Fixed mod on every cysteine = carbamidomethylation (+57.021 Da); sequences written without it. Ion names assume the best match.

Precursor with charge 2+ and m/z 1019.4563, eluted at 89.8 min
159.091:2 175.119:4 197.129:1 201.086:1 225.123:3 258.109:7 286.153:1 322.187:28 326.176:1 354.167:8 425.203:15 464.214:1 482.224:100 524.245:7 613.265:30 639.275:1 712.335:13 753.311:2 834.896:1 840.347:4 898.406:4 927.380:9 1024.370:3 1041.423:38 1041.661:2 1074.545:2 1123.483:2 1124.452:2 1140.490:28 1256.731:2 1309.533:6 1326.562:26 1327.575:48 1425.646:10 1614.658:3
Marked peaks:
175.119	y1 +R
322.187	y2 +F
524.245	y4 +SD
639.275	y5 +D
753.311	y6 +N
840.347	y7 +S
927.380	y8 +S
1041.423	y9 +N
1140.490	y10 +V
1326.562	y11 +W
1425.646	y12 +V
225.123	b2 +[Glu->pyro-Glu]-EI
354.167	b3 +E
425.203	b4 +A
482.224	b5 +G
613.265	b6 +M
712.335	b7 +V
898.406	b8 +W
1309.533	y11-NH3
464.214	b5-H2O
197.129	a2
201.086	EA internal
258.109	EAG internal
286.153	VW internal
159.091	immonium W
Candidates:
#1 [Glu->pyro-Glu]-EIEAGMVWVNSSNDSDFR, probability 75%
Neutral mass: 2036.898 Da

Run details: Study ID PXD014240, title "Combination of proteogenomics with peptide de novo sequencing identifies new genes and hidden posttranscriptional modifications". The sample material stems from Sordaria macrospora. The digest was prepared with trypsin.